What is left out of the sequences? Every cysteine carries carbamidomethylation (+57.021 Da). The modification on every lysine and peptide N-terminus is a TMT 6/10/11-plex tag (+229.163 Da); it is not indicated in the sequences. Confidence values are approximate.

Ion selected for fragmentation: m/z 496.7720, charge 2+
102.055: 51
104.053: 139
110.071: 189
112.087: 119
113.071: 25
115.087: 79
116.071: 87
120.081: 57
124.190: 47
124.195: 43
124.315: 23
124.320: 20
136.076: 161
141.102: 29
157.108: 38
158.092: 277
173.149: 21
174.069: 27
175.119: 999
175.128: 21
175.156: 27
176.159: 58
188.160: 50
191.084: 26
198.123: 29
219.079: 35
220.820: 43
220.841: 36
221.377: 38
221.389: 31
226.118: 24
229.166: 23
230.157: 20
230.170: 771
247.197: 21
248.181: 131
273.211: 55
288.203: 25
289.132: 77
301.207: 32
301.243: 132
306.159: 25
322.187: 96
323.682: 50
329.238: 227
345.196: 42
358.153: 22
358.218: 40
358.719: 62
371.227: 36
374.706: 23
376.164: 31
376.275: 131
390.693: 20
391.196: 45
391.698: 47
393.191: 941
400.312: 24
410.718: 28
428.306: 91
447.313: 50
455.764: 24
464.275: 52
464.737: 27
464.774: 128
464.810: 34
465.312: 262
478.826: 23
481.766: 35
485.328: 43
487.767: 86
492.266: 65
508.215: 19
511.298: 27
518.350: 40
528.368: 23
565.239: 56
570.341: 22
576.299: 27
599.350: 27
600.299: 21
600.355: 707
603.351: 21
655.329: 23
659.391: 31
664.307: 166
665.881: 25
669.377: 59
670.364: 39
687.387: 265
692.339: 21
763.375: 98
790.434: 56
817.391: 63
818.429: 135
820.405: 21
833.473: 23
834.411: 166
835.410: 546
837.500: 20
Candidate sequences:
- VVGDSMR: near certain, 99%
Theoretical neutral mass: 991.5324 Da
Backbone bonds with an ion: 6 of 6
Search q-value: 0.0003
Protein's organism: Oceanidesulfovibrio marinus
Order taken from the database: none
Interpreted peaks: 104.053 immonium M, 112.087 immonium R-17, 157.108 y1-18, 158.092 y1-17, 175.119 y1, 191.084 int(SM-28), 219.079 int(SM), 230.170 whole tag, 289.132 y2-17, 301.243 a1, 306.159 y2, 329.238 b1, 376.164 y3-17, 393.191 y3, 400.312 a2, 428.306 b2, 485.328 b3, 487.767 p-18^2, 508.215 y4, 565.239 y5, 600.355 b4, 659.391 a5, 664.307 y6, 669.377 b5-18, 687.387 b5, 790.434 a6, 818.429 b6

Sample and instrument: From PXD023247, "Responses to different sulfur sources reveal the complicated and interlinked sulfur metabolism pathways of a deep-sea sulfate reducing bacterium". The sample originates from Oceanidesulfovibrio marinus. Sample conditions: run type: fraction series; strain: CS1; material: cells. Protease: trypsin. Acquisition: HCD on Q Exactive Plus.